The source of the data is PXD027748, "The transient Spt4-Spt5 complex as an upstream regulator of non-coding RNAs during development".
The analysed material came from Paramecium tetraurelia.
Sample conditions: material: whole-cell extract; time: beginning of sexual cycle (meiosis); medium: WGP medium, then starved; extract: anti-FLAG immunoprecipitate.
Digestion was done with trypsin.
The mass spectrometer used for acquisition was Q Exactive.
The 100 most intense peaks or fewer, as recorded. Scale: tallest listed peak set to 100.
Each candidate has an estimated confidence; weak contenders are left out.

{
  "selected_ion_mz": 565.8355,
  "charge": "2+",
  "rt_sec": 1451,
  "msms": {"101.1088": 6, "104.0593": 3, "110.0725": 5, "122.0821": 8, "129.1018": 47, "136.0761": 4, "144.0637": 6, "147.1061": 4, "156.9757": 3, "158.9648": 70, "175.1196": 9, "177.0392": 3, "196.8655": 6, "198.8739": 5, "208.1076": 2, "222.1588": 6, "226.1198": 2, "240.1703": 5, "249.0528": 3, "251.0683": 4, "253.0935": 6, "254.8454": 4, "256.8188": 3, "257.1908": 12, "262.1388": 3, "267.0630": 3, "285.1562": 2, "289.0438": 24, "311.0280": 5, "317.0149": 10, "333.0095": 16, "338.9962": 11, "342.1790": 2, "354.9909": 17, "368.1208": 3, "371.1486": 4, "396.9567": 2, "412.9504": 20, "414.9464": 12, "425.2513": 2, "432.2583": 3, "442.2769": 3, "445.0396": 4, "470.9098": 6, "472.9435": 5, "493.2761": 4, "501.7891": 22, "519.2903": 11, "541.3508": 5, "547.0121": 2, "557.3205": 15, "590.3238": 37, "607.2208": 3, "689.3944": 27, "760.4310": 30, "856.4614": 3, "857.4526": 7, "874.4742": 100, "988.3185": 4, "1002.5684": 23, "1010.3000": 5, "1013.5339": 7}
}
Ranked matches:
1. KKNAVASASVR (99%)
Modified residues: none
Theoretical neutral mass: 1129.6568 Da
Cleavages seen: 8 of 10
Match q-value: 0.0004
What each peak is:
m/z 874.4742: y9
m/z 590.3238: y6
m/z 760.4310: y8
m/z 689.3944: y7
m/z 1002.5684: y10
m/z 501.7891: y10++
m/z 557.3205: prec-NH3++
m/z 519.2903: y5
m/z 175.1196: y1
m/z 857.4526: y9-NH3
m/z 101.1088: a1
m/z 541.3508: b5
m/z 240.1703: b2-NH3
m/z 493.2761: y10-NH3++
m/z 442.2769: b4
m/z 432.2583: y4
m/z 856.4614: y9-H2O
m/z 285.1562: NAV internal
m/z 425.2513: b4-NH3